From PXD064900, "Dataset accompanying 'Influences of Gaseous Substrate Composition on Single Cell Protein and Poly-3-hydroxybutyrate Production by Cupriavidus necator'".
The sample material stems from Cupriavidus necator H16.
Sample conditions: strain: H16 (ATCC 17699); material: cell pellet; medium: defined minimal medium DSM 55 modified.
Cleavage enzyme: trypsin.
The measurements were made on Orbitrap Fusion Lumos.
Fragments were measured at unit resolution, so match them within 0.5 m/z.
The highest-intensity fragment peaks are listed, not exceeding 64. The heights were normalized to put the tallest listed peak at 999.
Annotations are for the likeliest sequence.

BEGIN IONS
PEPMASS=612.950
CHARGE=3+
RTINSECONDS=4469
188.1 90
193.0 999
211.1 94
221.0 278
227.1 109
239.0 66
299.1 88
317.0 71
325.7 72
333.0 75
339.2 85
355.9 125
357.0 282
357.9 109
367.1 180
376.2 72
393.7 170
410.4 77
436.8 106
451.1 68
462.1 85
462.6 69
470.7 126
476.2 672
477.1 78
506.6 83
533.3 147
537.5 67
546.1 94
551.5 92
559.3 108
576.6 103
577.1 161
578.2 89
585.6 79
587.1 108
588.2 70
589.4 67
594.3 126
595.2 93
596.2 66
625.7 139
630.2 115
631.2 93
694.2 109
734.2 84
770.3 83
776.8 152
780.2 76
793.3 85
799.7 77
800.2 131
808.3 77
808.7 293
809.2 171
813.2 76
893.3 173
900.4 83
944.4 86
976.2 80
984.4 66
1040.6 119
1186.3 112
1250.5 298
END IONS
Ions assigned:
mz,ion
476.2,y4
239.0,y4²⁺
893.3,y8
1250.5,y11 +PLM[+15.9949]
625.7,y11²⁺
694.2,y12²⁺ +H
780.2,y14²⁺ +AT
808.7,y15²⁺ +G
221.0,b2 +GY
587.1,b6
944.4,b9 +PLM[+15.9949]
799.7,y15-H2O²⁺
193.0,a2
577.1,y10²⁺ or y5
477.1,y4 M+1
Match: GYGATHPLM[+15.9949]SNDTPFGR
Conf.: almost certain
Formula: C79H117N23O26S
Monoisotopic mass: 1835.8261 Da
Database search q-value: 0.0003
Measured neutral mass: 1835.828 Da
Order not fixed by the main ion series: G1-Y2, A4-T5, P7-M9, S10-T13, P14-R17